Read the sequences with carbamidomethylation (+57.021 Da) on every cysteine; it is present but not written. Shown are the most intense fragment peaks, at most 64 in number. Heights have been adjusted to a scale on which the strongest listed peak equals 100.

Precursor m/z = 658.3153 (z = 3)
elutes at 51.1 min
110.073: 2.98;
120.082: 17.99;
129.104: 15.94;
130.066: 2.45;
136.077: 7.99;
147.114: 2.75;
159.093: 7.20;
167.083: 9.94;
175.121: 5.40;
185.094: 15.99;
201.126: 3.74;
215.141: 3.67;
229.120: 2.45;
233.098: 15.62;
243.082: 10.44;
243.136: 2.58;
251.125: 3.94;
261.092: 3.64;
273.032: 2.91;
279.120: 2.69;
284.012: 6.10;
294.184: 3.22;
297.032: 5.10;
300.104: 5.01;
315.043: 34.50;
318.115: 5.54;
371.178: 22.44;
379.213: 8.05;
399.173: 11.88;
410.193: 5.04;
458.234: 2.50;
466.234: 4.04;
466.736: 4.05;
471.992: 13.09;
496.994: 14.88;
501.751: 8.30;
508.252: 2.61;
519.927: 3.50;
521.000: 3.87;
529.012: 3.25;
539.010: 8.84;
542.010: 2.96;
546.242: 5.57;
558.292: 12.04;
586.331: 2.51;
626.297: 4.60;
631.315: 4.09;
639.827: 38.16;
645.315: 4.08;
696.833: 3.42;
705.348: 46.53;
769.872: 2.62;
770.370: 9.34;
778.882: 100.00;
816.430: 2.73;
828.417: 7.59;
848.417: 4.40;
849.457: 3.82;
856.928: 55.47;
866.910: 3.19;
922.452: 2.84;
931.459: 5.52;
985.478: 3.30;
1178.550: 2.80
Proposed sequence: EMGVFMYISNRHEFGR - 99%
PTMs: none | Elemental formula: C87H129N25O24S2 | Calculated monoisotopic mass: 1971.9084 Da | Intensity explained: 65% | Cleavages seen: 13 of 15 | Organism: Homo sapiens | Precursor neutral mass: 1971.924 Da | Order not shown by the fragments: N10-R11, F14-G15
Ions assigned: imm H (110.073), imm F (120.082), imm Y (136.077), y_1+ (175.121), internal IS (201.126), a_2+ (233.098), b_2-H2O+ (243.082), internal FM-CO (251.125), b_2+ (261.092), internal FM (279.120), b_3-H2O+ (300.104), b_3+ (318.115), y_3+ (379.213), b_4-H2O+ (399.173), y_7++ (458.234), y_8++ (501.751), y_4+ (508.252), b_5-H2O+ (546.242), y_9++ (558.292), y_10-NH3++ (631.315), y_10++ (639.827), y_5+ (645.315), y_11-NH3++ (696.833), y_11++ (705.348), y_12-H2O++ (769.872), y_12-NH3++ (770.370), y_12++ (778.882), y_13++ (828.417), y_14-NH3++ (848.417), y_14++ (856.928), y_15++ (922.452), y_8-NH3+ (985.478)

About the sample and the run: Organism of origin: Homo sapiens. Protease for the digest: trypsin. Peptide fragmentation: HCD.